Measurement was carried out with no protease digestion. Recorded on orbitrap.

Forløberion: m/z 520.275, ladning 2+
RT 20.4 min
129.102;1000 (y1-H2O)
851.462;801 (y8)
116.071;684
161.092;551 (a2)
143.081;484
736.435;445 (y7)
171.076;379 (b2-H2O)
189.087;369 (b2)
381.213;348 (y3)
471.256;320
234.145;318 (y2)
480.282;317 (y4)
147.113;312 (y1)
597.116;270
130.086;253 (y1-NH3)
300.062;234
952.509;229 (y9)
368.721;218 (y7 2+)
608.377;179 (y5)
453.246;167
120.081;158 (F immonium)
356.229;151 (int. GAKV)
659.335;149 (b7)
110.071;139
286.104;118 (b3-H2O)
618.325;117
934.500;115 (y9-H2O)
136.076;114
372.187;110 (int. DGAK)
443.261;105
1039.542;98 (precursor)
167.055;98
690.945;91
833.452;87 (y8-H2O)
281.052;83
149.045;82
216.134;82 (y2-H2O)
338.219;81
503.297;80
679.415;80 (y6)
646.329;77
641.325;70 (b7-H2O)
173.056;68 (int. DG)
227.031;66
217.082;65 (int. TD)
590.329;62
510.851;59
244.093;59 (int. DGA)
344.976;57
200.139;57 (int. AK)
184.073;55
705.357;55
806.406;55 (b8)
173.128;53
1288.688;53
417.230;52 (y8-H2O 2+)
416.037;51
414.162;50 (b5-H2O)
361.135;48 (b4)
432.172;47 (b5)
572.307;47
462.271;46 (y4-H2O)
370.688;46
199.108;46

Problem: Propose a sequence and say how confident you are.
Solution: STDGAKVFSK (near certain, 99%)